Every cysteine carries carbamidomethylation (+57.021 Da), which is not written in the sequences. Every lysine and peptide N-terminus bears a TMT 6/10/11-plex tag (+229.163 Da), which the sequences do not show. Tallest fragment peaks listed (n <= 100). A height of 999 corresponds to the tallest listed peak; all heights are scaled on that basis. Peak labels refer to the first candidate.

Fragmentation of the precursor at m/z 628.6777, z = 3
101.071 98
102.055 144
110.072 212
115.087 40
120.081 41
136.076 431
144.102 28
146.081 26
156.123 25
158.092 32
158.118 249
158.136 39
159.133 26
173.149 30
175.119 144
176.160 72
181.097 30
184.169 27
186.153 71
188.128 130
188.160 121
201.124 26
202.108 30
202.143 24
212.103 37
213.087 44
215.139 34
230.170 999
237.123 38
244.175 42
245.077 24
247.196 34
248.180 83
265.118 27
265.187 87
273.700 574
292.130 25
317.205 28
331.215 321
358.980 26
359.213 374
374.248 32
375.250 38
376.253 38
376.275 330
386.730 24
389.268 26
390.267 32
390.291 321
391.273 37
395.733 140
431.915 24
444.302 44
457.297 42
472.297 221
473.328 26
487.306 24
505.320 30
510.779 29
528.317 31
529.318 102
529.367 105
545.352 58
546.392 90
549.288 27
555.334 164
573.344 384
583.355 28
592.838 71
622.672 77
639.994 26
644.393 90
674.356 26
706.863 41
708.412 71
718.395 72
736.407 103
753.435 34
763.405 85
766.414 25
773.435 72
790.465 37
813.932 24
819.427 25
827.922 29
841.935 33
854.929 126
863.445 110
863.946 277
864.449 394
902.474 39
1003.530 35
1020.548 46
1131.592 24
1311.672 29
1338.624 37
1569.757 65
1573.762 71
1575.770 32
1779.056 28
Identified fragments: {"y1+": 376.28, "y2+": 546.39, "y2++": 273.70, "y3++": 331.22, "y4+": 790.47, "y4++": 395.73, "y6+": 1020.55, "y6++": 510.78, "y8+": 1311.67, "y9++": 706.86, "y10++": 763.41, "b1+": 359.21, "b2+": 472.30, "b3+": 573.34, "b4+": 736.41, "b9+": 1338.62, "y2-NH3+": 529.37, "y2-NH3++": 265.19, "y3-NH3+": 644.39, "y4-NH3+": 773.44, "y4-H2O++": 386.73, "y6-NH3+": 1003.53, "y7-NH3+": 1131.59, "b3-H2O+": 555.33, "b4-H2O+": 718.40, "a2+": 444.30, "a3+": 545.35, "a4+": 708.41, "parent-H2O+++": 622.67, "int. LT": 215.14, "int. TY-CO": 237.12, "int. ED": 245.08, "int. TY": 265.12, "int. YQ": 292.13, "imm(Q)": 101.07, "imm(E)": 102.06, "imm(Y)": 136.08, "cleaved tag": 230.17}
Likeliest peptide: ELTYQSE(me)EDR(me)K
P(correct): 0.85
Other contenders: other (0.15)
Modified residues: methylation on E7 and methylation on R10 | Chemical formula: C76[13C]8H136N18[15N]2O28 | Monoisotopic mass: 1883.0042 Da | Mass error: +3.7 ppm | Matched intensity: 58% | Source protein: Myosin-3 (Myh3, P13541) | Species: Mus musculus | Order not fixed by the main ion series: S6-E7

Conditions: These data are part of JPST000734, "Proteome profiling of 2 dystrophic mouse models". Species of origin: Mus musculus. The sample: strain: C57BL/6 background; material: tibialis anterior muscle; health: mixed: healthy and Duchenne muscular dystrophy models; multiplexed genotypes: wild type, mdx, mdx52 (3 mice each); fraction: IEF fraction 64. The proteins had been digested by trypsin. Instrument: Q Exactive, HCD.